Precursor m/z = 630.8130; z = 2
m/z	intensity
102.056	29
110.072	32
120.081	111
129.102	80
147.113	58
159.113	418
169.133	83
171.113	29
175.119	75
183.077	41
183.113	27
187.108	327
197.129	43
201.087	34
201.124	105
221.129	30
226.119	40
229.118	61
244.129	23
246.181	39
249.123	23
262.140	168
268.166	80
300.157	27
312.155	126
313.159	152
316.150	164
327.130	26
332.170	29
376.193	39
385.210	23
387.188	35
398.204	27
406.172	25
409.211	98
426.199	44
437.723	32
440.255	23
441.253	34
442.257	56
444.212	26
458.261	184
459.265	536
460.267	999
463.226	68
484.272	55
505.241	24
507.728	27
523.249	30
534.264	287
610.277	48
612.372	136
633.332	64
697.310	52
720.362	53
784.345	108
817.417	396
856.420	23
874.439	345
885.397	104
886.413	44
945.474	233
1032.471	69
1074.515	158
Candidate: SVEAGPSVASSNR (confidence 0.99)
Modified residues: none | Elemental formula: C50H85N17O21 | Calculated mass: 1259.6106 Da | Mass error: +0.7 ppm | Backbone bonds with an ion: 10 of 12 | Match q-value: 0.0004 | Observed mass: 1259.611 Da | Order taken from the database: S1-V2, S11-N12
Matched peaks:
- 175.119: y1
- 376.193: y3
- 463.226: y4
- 534.264: y5
- 633.332: y6
- 720.362: y7
- 817.417: y8
- 409.211: y8^2
- 874.439: y9
- 437.723: y9^2
- 945.474: y10
- 1074.515: y11
- 187.108: b2
- 316.150: b3
- 387.188: b4
- 444.212: b5
- 856.420: y9-H2O
- 426.199: b5-H2O
- 523.249: b6-H2O
- 159.113: a2
- 171.113: internal VA
- 183.077: internal EA-H2O
- 201.087: internal EA
- 201.124: internal VE-CO
- 226.119: internal AGP
- 229.118: internal VE
- 300.157: internal VEA
- 102.056: immonium E

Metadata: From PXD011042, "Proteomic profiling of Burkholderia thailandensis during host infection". Species listed for the study: Homo sapiens and Burkholderia thailandensis. Conditions of this sample: extract: total lysate (input); fraction: gel band 10. Enzymatic digestion was performed using trypsin. The instrument was Q Exactive.